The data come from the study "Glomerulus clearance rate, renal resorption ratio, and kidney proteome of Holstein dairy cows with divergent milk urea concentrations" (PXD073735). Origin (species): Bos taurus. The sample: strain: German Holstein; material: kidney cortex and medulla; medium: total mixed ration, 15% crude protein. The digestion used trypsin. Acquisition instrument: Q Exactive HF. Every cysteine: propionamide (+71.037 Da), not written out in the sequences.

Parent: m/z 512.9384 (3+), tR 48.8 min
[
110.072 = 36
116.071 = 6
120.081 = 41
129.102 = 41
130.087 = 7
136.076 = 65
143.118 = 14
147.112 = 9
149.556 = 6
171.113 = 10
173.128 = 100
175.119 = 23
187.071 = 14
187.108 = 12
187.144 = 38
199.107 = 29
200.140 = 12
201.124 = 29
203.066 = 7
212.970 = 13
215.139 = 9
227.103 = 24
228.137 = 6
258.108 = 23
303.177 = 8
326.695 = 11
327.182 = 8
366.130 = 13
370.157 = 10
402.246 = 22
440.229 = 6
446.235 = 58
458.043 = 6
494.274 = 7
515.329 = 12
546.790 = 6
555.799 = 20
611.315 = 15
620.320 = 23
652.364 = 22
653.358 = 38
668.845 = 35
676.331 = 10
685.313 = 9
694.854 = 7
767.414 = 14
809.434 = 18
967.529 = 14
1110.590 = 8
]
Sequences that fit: {"SLPEE[+14.0157]TVDHIVQR": 0.90}
Mods: methylation on E5
Share of listed intensity explained: 45%
Cleavages seen: 10 of 12
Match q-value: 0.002
Protein: Sulfotransferase 1A1 (SULT1A1, P50227)
Position in protein: 214-226
Residues the ladder does not order: S1-L2, T6-V7
Fragment ions:
y1+	175.119
y2+	303.177
y3+	402.246
y4+	515.329
y5++	326.695
y6+	767.414
y8+	967.529
y9+	1110.590
y9++	555.799
y10++	620.320
y11++	668.845
y11+++	446.235
b2+	201.124
y9-H2O++	546.790
y10-H2O++	611.315
a2+	173.128
imm H	110.072